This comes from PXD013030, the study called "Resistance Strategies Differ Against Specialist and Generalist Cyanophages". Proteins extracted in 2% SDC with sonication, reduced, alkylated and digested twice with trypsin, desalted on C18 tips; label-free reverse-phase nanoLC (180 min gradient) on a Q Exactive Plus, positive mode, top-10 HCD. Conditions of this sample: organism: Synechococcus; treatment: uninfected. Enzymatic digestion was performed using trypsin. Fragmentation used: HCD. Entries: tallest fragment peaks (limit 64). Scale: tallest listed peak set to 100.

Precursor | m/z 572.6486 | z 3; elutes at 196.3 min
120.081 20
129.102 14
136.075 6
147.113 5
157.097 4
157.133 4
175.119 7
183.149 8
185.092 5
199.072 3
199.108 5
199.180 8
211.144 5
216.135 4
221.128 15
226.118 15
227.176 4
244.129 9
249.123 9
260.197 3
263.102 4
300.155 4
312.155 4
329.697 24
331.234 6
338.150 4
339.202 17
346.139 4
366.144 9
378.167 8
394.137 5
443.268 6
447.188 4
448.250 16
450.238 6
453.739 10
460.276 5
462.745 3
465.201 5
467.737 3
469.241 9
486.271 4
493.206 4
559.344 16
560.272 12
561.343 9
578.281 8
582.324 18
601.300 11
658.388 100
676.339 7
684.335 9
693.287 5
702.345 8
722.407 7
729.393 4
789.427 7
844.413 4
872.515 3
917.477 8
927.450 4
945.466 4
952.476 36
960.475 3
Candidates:
  [+57.0215]-VSPQLFDTLPLSSVR 0.90
Calculated mass: 1714.9254 Da | Intensity explained: 55% | Backbone bonds with an ion: 10 of 14 | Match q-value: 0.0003 | Precursor neutral mass: 1714.924 Da | Residues the ladder does not order: P3-Q4, P10-L11, S12-V14
Annotated peaks:
immonium F 120.081
a1+ 129.102
b1+ 157.097
y1+ 175.119
int(LP-CO) 183.149
int(SP) 185.092
int(LP) 211.144
a2+ 216.135
b2-H2O+ 226.118
b2+ 244.129
int(FD) 263.102
y6++ 329.697
int(PQL) 339.202
y4+ 448.250
b4+ 469.241
int(PQLF) 486.271
b5+ 582.324
int(PQLFD) 601.300
y6+ 658.388
int(PQLFDT) 702.345
b6+ 729.393
b7+ 844.413
y8+ 872.515
a8+ 917.477
b8-H2O+ 927.450
b8+ 945.466